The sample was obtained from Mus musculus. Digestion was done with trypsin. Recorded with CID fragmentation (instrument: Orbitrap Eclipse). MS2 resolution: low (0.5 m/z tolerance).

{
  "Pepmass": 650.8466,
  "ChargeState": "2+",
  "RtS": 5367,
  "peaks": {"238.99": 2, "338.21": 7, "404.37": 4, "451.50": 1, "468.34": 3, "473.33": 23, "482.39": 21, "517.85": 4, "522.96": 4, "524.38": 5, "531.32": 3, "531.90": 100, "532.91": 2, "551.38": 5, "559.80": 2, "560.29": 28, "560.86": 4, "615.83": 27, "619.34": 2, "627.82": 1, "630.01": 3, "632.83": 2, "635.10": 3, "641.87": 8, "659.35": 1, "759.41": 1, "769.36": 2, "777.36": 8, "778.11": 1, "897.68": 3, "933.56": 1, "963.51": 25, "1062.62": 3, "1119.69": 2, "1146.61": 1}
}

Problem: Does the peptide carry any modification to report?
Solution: Yes, it is modified: a TMTpro tag on the N-terminus.

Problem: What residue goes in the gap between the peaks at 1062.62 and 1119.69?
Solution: The gap equals 57.07 and corresponds to glycine (G), which has a residue mass of 57.02.

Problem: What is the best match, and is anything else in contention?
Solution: [TMTpro]-VQSGTWVGY
Probability correct: 0.99

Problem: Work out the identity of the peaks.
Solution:
b(6) 963.51
b(5) 777.36
prec-18^2 641.87
y(3) 338.21
y(4) 524.38
b(1) 404.37
b(7) 1062.62
b(3) 619.34
b(8) 1119.69
y(2) 238.99
b(5)-18 759.41
b(4)-17 659.35

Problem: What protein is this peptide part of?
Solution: Beta-crystallin B2 (Crybb2, P62696), residues 146 to 154.